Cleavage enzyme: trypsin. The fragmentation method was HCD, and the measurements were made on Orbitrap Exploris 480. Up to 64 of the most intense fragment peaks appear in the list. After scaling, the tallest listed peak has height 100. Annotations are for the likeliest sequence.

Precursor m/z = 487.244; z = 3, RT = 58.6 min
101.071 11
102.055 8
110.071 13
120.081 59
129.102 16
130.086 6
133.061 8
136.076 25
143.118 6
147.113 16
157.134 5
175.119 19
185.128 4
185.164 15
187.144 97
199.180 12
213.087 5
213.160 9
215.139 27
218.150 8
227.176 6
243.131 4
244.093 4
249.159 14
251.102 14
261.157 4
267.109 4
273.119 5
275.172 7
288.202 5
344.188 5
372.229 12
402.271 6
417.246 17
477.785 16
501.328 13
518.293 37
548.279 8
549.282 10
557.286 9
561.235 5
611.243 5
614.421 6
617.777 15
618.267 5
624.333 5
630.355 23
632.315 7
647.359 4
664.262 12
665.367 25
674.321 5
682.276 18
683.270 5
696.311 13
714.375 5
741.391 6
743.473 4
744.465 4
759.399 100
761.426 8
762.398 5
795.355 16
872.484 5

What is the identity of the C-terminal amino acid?
Lysine (K)

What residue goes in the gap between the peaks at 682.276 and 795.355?
That is a gap of 113.079, so it matches leucine or isoleucine (L/I) (residue mass 113.084).

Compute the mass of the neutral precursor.
1458.710 Da = 3 × (m/z − 1.00728).

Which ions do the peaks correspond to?
147.113	y1
417.246	y4
518.293	y5
665.367	y6
244.093	b2
611.243	b5
682.276	b6
795.355	b7
129.102	y1-H2O
130.086	y1-NH3
647.359	y6-H2O
761.426	y7-NH3
664.262	b6-H2O
273.119	internal-TGN
101.071	immonium Q
102.055	immonium E
110.071	immonium H
120.081	immonium F

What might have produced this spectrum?
DQEHTALFTGNVK
ID confidence: 99%

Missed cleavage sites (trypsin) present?
None were missed.

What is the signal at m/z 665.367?
The peak at m/z 665.367 belongs to y6, i.e. the last 6 residues (FTGNVK), charge 1+.

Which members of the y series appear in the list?
y1, y4, y5 and y6.